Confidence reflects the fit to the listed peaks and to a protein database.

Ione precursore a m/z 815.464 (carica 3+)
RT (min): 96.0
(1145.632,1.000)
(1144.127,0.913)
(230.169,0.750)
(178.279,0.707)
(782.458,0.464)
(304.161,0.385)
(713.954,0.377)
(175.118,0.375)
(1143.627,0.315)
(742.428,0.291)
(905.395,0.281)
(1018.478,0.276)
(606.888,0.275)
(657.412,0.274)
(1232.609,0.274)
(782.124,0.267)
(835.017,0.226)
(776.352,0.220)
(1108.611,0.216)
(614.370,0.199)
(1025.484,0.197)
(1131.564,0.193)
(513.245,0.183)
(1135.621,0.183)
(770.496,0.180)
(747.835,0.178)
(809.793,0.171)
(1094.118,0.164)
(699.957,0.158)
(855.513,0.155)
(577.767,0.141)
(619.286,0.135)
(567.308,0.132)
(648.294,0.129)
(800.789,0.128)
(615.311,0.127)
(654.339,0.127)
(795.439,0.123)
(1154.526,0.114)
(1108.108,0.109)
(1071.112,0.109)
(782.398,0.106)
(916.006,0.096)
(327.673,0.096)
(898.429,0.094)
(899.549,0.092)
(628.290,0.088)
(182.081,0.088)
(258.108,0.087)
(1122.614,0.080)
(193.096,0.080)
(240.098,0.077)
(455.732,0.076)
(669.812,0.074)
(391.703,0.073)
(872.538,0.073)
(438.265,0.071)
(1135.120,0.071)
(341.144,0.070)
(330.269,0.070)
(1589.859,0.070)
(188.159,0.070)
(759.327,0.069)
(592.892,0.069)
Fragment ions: 230.17: cleaved tag; 304.16: y2+; 713.95: b8++; 175.12: y1+; 742.43: b4+; 905.40: y7+; 1018.48: y8+; 606.89: b6++; 657.41: b7++; 1232.61: y10+; 835.02: b10++; 776.35: y6+; 614.37: b3+; 1131.56: y9+; 770.50: b9++; 809.79: precursor-NH3+++; 855.51: b5+; 648.29: y5+; 795.44: y11++; 1071.11: b14++; 916.01: y13++; 1589.86: y11+; 759.33: y6-NH3+
Leading candidate: [+229.1629]-GVK[+100.0160]QIK[+229.1629]TLIEQTNEER
Chance of being right: 85%
Also possible: none found
Modifications: a TMT 6/10/11-plex tag on the N-terminus, succinylation on K3 and a TMT 6/10/11-plex tag on K6; Elemental formula: C100[13C]8H184N26[15N]2O35; Theoretical neutral mass: 2443.3688 Da; Share of listed intensity explained: 42%; Cleavages seen: 11 of 15; Order not shown by the fragments: G1-K3, T12-E14

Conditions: The study's record names Canis lupus familiaris and Angiostrongylus vasorum. Sample details: material: serum; health: healthy; tmt channels: Angiostrongylus vasorum ESP-treated and PBS control, 5 dogs each; extract: post-polymer N-terminal peptides (TAILS). Proteolysis: trypsin. The measurements used Orbitrap Fusion Lumos as the mass spectrometer and HCD for fragmentation.